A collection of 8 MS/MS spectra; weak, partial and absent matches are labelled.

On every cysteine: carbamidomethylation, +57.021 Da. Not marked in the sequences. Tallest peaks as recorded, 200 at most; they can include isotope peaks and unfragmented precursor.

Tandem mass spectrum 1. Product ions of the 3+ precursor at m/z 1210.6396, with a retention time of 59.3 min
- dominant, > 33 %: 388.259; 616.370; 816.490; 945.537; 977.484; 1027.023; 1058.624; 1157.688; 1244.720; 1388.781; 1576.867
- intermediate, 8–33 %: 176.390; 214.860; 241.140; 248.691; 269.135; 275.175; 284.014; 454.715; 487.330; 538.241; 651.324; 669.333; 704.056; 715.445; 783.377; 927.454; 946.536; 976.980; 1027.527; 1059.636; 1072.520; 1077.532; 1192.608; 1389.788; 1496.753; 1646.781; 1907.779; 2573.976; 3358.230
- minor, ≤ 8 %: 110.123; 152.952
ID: LVEGTINPGETCLIIEDVVTSGSSVLETVEVLQK selected as M+1 (prob. 0.55); alternatively LVEGTIN[Deamidated]PGETCLIIEDVVTSGSSVLETVEVLQK (prob. 0.30)
Fragment ions (top candidate): 275.175 y2; 388.259 y3; 487.330 y4; 616.370 y5; 715.445 y6; 816.490 y7; 945.537 y8; 946.536 y8+i; 1058.624 y9; 1059.636 y9+i; 1157.688 y10; 1244.720 y11; 1388.781 y13; 1389.788 y13+i; 1576.867 y15

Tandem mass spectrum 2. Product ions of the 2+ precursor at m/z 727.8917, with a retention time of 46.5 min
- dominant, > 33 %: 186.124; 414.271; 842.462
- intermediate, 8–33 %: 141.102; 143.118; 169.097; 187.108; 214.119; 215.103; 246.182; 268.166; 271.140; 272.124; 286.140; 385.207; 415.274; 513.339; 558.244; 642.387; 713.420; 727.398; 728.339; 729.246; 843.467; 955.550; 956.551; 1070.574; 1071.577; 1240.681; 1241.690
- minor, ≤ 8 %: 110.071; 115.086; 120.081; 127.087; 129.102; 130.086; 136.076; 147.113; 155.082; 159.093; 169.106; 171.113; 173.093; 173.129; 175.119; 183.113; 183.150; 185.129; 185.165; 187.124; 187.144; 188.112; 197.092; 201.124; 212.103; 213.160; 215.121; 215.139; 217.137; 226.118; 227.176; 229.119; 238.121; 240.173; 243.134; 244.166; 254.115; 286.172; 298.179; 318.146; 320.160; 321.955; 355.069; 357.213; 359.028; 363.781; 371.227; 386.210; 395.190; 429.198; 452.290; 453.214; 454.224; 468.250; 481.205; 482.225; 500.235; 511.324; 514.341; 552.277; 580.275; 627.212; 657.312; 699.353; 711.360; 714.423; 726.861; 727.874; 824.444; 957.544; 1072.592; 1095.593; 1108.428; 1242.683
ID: N[Deamidated]VGLDIEAEVPAVK (prob. 0.99)
Fragment ions: 129.102 y1-18; 130.086 y1-17; 141.102 internal-PA-28; 143.118 internal-GL-28; 147.113 y1; 169.097 internal-PA; 171.113 internal-GL; 187.108 a2; 188.112 a2+i; 197.092 b2-18; 201.124 internal-LD-28; 215.103 b2; 215.139 internal-IE-28; 229.119 internal-LD; 243.134 internal-IE; 246.182 y2; 254.115 b3-18; 268.166 internal-VPA; 272.124 b3; 286.140 internal-GLD; 357.213 y7(2+); 385.207 b4; 386.210 b4+i; 414.271 y4; 415.274 y4+i; 429.198 internal-DIEA; 482.225 b5-18; 500.235 b5; 513.339 y5; 514.341 y5+i; 642.387 y6; 713.420 y7; 714.423 y7+i; 824.444 y8-18; 842.462 y8; 843.467 y8+i; 955.550 y9; 956.551 y9+i; 1070.574 y10; 1071.577 y10+i; 1240.681 y12; 1241.690 y12+i; 1242.683 y12+2i

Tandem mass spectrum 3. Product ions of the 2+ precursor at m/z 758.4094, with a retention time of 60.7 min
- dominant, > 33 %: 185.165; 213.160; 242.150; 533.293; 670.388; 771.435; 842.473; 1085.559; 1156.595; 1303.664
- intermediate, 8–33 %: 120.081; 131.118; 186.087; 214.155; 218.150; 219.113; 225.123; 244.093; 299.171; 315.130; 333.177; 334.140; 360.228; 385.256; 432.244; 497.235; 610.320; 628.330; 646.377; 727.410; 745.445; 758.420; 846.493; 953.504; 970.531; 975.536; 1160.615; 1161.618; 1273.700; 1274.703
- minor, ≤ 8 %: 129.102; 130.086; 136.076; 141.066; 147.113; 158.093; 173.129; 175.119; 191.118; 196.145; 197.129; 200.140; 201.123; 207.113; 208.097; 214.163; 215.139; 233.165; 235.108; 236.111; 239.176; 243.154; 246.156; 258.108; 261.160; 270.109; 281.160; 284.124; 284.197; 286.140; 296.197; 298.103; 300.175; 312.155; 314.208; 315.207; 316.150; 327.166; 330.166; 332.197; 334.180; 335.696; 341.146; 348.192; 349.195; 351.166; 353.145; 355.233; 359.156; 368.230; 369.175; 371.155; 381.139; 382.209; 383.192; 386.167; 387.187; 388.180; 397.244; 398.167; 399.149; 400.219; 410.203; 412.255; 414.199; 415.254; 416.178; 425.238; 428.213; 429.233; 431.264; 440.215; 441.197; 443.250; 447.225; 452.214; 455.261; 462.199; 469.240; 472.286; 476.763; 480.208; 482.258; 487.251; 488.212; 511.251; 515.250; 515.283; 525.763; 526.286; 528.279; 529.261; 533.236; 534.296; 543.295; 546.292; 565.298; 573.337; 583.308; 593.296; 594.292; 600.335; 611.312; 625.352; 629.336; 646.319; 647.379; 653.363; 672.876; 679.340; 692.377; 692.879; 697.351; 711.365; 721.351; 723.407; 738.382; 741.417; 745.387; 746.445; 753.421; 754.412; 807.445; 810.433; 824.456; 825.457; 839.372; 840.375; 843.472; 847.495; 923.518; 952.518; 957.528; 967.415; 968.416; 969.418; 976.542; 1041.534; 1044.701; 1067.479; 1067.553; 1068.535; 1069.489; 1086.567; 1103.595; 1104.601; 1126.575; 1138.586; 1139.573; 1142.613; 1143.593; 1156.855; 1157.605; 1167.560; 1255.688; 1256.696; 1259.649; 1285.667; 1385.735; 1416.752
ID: IQIGQETVITVDAK selected as M+1 (prob. 0.90)
Fragment ions: 129.102 y1-18; 130.086 y1-17; 147.113 y1; 200.140 y2-18; 201.123 y2-17; 214.155 a2; 218.150 y2; 225.123 b2-17; 242.150 b2; 243.154 b2+i; 286.140 internal-VDA; 296.197 internal-TVI-18; 299.171 internal-QIG; 300.175 internal-QIG+i; 312.155 internal-ETV-18; 314.208 internal-TVI; 315.130 internal-GQE; 316.150 y3-17; 330.166 internal-ETV; 333.177 y3; 334.180 y3+i; 341.146 internal-QET-18; 355.233 b3; 359.156 internal-QET; 387.187 internal-TVDA; 412.255 b4; 415.254 internal-TVIT; 416.178 internal-GQET; 428.213 internal-IGQE; 429.233 internal-ITVD; 432.244 y4; 443.250 internal-ETVI; 515.283 y5-18; 533.293 y5; 534.296 y5+i; 543.295 y10-18(2+); 646.377 y6; 647.379 y6+i; 692.377 y13-18(2+); 692.879 y13-18(2+)+i; 745.445 y7; 746.445 y7+i; 846.493 y8; 847.495 y8+i; 957.528 y9-18; 975.536 y9; 976.542 y9+i; 1103.595 y10; 1104.601 y10+i; 1142.613 y11-18; 1143.593 y11-17; 1160.615 y11; 1161.618 y11+i; 1255.688 y12-18; 1256.696 y12-18+i; 1273.700 y12; 1274.703 y12+i

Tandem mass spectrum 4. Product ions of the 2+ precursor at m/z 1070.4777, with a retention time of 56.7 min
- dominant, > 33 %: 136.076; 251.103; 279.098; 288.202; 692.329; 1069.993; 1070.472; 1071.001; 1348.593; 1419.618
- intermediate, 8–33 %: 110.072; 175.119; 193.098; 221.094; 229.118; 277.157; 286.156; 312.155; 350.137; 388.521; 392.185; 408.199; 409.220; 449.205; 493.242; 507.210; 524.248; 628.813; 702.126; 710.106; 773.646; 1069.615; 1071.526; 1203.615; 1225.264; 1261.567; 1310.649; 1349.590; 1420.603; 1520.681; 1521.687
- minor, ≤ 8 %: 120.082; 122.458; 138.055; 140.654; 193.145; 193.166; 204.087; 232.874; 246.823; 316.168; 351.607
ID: DYLDLTASNN[Deamidated]FFVDDYAR (prob. 0.50); alternatively DYLDLTASN[Deamidated]NFFVDDYAR (prob. 0.45)
Fragment ions (top candidate): 120.082 imm. F; 136.076 imm. Y; 175.119 y1; 229.118 internal-LD; 251.103 a2; 277.157 internal-YL; 279.098 b2; 350.137 internal-DYA; 392.185 b3; 409.220 y3; 507.210 b4; 524.248 y4; 1261.567 y10; 1348.593 y11; 1349.590 y11+i; 1419.618 y12; 1520.681 y13; 1521.687 y13+i

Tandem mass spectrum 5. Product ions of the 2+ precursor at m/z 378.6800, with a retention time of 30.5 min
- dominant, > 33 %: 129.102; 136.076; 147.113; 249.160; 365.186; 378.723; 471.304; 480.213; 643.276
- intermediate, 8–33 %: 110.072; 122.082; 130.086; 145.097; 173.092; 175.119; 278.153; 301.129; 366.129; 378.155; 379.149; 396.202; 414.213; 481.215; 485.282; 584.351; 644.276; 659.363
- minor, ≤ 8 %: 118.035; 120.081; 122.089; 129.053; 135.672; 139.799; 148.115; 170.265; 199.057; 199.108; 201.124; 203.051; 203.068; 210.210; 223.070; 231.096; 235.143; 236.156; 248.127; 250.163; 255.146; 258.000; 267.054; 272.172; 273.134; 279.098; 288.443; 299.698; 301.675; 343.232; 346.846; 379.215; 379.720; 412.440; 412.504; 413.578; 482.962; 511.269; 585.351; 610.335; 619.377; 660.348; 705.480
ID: LYDSMK (prob. 0.90)
Fragment ions: 129.102 y1-18; 130.086 y1-17; 136.076 imm. Y; 147.113 y1; 148.115 y1+i; 203.068 internal-DS; 249.160 a2; 250.163 a2+i; 278.153 y2; 279.098 internal-YD; 365.186 y3; 366.129 internal-YDS; 480.213 y4; 481.215 y4+i; 643.276 y5; 644.276 y5+i

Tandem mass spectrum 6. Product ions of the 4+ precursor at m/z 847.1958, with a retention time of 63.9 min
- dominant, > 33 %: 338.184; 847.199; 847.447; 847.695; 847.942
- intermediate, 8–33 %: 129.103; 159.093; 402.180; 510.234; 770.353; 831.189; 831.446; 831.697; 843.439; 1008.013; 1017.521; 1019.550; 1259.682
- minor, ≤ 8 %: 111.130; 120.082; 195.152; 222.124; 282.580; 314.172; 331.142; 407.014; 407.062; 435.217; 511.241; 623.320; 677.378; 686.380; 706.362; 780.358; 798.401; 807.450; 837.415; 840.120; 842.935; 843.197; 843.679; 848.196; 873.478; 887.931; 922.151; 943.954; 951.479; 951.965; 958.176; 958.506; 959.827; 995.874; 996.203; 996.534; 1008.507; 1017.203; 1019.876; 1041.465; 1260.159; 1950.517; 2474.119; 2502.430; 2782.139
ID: SGWALNMKELKLLQTIGKGEFGDVM[Oxidation]LGDYR (prob. 0.90)
Fragment ions: 120.082 imm. F; 159.093 imm. W; 331.142 b3; 338.184 y2; 402.180 b4; 435.217 y7(2+); 510.234 y4; 511.241 y4+i; 623.320 y5; 677.378 b12-18(2+); 686.380 b12(2+); 706.362 y6-64; 770.353 y6; 780.358 y14(2+); 831.189 prec-64(4+); 831.446 prec-64(4+)+i; 831.697 prec-64(4+)+2i; 842.935 prec-17(4+); 847.199 prec(4+); 847.447 prec(4+)+i; 847.695 prec(4+)+2i; 847.942 prec(4+)+3i; 1008.013 y18(2+); 1008.507 y18(2+)+i; 1041.465 y9

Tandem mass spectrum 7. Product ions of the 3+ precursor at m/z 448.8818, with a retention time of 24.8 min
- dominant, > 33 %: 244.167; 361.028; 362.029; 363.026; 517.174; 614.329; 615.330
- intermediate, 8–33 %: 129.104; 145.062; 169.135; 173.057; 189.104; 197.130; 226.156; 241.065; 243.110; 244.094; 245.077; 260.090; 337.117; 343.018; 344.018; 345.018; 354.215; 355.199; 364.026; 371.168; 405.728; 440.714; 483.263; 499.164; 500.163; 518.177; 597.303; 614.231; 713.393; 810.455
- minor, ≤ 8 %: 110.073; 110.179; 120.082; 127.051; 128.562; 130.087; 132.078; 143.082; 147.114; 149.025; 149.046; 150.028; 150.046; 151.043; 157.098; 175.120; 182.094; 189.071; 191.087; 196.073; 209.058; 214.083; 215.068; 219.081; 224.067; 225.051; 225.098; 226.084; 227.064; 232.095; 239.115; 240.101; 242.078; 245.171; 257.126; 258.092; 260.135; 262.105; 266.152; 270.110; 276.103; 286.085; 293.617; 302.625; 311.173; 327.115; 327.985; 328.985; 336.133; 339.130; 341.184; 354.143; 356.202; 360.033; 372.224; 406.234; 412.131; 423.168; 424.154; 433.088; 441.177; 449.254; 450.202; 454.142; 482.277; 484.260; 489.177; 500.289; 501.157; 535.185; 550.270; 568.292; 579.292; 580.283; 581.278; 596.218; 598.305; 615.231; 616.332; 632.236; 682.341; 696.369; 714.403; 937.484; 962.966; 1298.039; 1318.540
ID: N[Deamidated]GSMGSPVNQQPK (prob. 0.99)
Fragment ions: 129.104 y1-18; 130.087 y1-17; 145.062 a2; 147.114 y1; 173.057 b2; 226.156 y2-18; 232.095 a3; 242.078 b3-18; 244.167 y2; 245.171 y2+i; 258.092 internal-GSM-18; 260.090 b3; 276.103 internal-GSM; 311.173 internal-PVN; 341.184 internal-GSPV; 354.215 y3-18; 355.199 y3-17; 356.202 y3-17+i; 371.168 internal-NQQ; 372.224 y3; 405.728 y7(2+); 406.234 y7(2+)+i; 482.277 y4-18; 483.263 y4-17; 500.289 y4; 517.174 b6-18; 518.177 b6-18+i; 535.185 b6; 597.303 y5-17; 598.305 y5-17+i; 614.231 b7-18; 614.329 y5; 615.231 b7-18+i; 615.330 y5+i; 616.332 y5+2i; 632.236 b7; 696.369 y6-17; 713.393 y6; 714.403 y6+i; 810.455 y7; 937.484 y9-17

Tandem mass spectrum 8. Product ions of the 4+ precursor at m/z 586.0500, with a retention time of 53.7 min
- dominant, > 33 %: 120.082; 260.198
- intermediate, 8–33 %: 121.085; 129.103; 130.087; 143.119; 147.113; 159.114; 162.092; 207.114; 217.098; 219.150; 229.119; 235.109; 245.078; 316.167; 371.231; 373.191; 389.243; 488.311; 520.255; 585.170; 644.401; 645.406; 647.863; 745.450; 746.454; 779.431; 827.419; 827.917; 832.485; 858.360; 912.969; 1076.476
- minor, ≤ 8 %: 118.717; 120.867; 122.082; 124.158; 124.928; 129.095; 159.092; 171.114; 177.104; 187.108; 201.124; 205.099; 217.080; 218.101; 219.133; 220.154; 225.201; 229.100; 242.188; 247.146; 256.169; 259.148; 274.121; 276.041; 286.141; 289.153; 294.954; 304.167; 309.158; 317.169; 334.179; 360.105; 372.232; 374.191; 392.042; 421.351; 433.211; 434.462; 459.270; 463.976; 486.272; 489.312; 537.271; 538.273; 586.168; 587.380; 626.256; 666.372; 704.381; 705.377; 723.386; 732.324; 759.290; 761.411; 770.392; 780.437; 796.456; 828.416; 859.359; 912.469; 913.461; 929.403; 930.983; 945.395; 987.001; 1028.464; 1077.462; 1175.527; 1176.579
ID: FSVFGIDEDERNVSTGVVELK selected as M+1 (prob. 0.85)
Fragment ions: 120.082 imm. F; 121.085 imm. F+i; 129.103 y1-18; 130.087 y1-17; 143.119 internal-GI-28; 147.113 y1; 159.114 internal-SV-28; 171.114 internal-GI; 177.104 internal-FG-28; 187.108 internal-SV; 201.124 internal-ID-28; 205.099 internal-FG; 207.114 a2; 217.098 b2-18; 218.101 b2-18+i; 219.150 internal-VF-28; 220.154 internal-VF-28+i; 229.119 internal-ID; 235.109 b2; 242.188 y2-18; 245.078 internal-DE; 247.146 internal-VF; 256.169 internal-GVV; 260.198 y2; 286.141 internal-GID; 304.167 internal-VFG; 316.167 b3-18; 317.169 b3-18+i; 334.179 b3; 360.105 internal-DED; 371.231 y3-18; 372.232 y3-18+i; 389.243 y3; 433.211 internal-FGID; 488.311 y4; 489.312 y4+i; 520.255 b5-18; 644.401 y6; 645.406 y6+i; 723.386 y13(2+); 745.450 y7; 746.454 y7+i; 832.485 y8

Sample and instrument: Sample from Homo sapiens. Protein digestion was performed with trypsin. These are HCD spectra.